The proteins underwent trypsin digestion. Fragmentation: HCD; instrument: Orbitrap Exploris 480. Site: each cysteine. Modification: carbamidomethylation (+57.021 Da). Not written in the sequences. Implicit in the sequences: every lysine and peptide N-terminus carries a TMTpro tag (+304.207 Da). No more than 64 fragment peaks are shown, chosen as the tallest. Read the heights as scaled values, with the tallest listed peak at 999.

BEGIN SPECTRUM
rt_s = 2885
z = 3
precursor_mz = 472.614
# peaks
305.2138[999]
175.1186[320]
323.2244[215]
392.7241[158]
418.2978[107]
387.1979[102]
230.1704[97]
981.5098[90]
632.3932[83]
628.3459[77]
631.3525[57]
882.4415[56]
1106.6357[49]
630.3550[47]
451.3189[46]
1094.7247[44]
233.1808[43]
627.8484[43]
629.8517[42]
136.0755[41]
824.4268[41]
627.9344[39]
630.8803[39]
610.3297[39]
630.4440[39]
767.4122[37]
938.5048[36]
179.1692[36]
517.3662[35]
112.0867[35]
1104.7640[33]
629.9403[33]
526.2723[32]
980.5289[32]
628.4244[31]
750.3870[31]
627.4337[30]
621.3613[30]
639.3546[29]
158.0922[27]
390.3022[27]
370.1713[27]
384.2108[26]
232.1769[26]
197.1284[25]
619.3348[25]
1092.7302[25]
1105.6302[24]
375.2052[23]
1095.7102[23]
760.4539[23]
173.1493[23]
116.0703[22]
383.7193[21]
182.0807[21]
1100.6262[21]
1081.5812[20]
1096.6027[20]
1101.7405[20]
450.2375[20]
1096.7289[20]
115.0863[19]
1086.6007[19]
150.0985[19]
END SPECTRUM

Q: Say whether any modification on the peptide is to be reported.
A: Negative.

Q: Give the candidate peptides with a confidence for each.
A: {"IVDQIRPDR": "99%"}

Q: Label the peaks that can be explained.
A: 112.0867 [R-NH3 immonium] | 158.0922 [y1-NH3] | 175.1186 [y1] | 305.2138 [cleaved tag] | 370.1713 [y3-NH3] | 383.7193 [y6-H2O^2+] | 384.2108 [y6-NH3^2+] | 387.1979 [y3] | 390.3022 [a1] | 392.7241 [y6^2+] | 418.2978 [b1] | 450.2375 [y7^2+] | 517.3662 [b2] | 526.2723 [y4-NH3] | 621.3613 [b8^2+] | 632.3932 [b3] | 639.3546 [y5-NH3] | 760.4539 [b4] | 767.4122 [y6-NH3] | 882.4415 [y7-NH3] | 980.5289 [y8-H2O] | 981.5098 [y8-NH3]

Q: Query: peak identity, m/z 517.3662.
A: m/z 517.3662 is identified as b2, representing the first 2 residues (IV), charge 1+.